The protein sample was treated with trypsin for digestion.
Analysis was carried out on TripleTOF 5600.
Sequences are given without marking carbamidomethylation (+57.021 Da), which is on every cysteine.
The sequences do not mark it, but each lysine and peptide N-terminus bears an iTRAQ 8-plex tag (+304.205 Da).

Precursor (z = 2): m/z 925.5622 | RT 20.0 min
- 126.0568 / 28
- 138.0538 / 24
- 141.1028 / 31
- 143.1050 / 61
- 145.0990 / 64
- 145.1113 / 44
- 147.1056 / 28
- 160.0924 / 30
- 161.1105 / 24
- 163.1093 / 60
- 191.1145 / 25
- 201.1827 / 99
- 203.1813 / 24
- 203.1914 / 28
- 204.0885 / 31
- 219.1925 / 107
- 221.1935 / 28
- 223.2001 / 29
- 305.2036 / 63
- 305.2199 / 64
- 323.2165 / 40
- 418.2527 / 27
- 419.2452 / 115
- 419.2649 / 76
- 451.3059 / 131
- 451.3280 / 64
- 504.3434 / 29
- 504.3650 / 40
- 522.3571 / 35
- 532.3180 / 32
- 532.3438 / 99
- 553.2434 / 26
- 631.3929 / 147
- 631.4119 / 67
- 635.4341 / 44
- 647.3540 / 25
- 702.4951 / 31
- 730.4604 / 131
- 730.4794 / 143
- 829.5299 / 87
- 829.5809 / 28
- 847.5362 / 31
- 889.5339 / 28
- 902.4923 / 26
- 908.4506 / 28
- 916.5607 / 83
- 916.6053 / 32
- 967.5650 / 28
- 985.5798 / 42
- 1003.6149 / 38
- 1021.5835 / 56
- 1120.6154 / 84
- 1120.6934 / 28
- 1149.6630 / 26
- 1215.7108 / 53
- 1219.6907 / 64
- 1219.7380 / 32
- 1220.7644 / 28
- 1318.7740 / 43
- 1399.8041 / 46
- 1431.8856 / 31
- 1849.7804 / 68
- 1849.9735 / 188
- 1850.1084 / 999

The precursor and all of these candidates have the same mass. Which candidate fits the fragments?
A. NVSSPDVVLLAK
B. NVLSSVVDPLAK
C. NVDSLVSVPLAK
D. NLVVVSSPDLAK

Answer D: NLVVVSSPDLAK. Matching the b and y ions to the spectrum gives 5 for A, 8 for B, 5 for C and 14 for D.

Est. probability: 0.99
Fragment ions: y2 522.3571 | y3 635.4341 | y7 1021.5835 | y9 1219.7380 | y10 1318.7740 | y11 1431.8856 | b2 532.3438 | b3 631.4119 | b4 730.4794 | b5 829.5299 | b6 916.5607 | b7 1003.6149 | b9 1215.7108 | b11 1399.8041 | b7-H2O 985.5798 | a2 504.3434